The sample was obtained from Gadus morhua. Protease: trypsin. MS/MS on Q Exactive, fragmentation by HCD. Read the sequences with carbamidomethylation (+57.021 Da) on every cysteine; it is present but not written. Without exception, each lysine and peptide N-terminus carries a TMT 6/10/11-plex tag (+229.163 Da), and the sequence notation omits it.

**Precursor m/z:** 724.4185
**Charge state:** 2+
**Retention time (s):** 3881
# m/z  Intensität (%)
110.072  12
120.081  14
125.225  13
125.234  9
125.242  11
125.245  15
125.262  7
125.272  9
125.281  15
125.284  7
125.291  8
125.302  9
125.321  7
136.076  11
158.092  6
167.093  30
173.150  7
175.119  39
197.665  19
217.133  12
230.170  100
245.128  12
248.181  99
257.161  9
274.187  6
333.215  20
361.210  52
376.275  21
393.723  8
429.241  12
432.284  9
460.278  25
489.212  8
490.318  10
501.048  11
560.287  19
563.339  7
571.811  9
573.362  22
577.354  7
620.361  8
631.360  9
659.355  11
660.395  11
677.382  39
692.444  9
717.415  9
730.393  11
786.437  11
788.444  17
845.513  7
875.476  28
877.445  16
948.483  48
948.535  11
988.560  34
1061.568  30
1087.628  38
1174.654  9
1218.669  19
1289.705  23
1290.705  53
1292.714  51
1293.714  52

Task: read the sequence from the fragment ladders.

The precursor, m/z 724.4185 with charge state 2+, has neutral mass 1446.822 Da.

Stepping through the y ions from the C-terminus, beginning from water plus a proton (19.018):
y1 175.119: +156.101 = R
y2 274.187: +99.068 = V
y ion 788.444: +514.257 = a gap that this step does not resolve
y ion 875.476: +87.032 = S
y ion 988.560: +113.084 = L/I
y ion 1087.628: +99.068 = V
Subtracting the last y ion from MH+: 360.20 = M with the terminal +229.16

b ladder (N-terminus first), start = proton (1.007):
b1 361.210: +360.203 = M with the terminal +229.16
b2 460.278: +99.068 = V
b3 573.362: +113.084 = L/I
b4 660.395: +87.033 = S
b5 717.415: +57.020 = G
b6 877.445: +160.030 = C(+57.02)
b7 948.483: +71.038 = A
b8 1061.568: +113.085 = L/I
b9 1174.654: +113.086 = L/I
Delta (MH+ - H2O - last b): 255.17 = a gap (could be R + V, in either order)

The matching peptide is MVLSGCAIIVR; 1446.825 Da is its calculated mass. Caveat: nothing in these steps tells L from I.

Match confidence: 0.99
Peaks accounted for:
cleaved tag	230.170
b1+	361.210
b7+	948.483
y1+	175.119
y10+	1087.628
y9+	988.560
b8+	1061.568
y8+	875.476
b2+	460.278
b3+	573.362
a1+	333.215
y7+	788.444
b6+	877.445
y8-H2O++	429.241
b4+	660.395
a2+	432.284
b9+	1174.654
y2-NH3+	257.161
b5+	717.415
y2+	274.187
y1-NH3+	158.092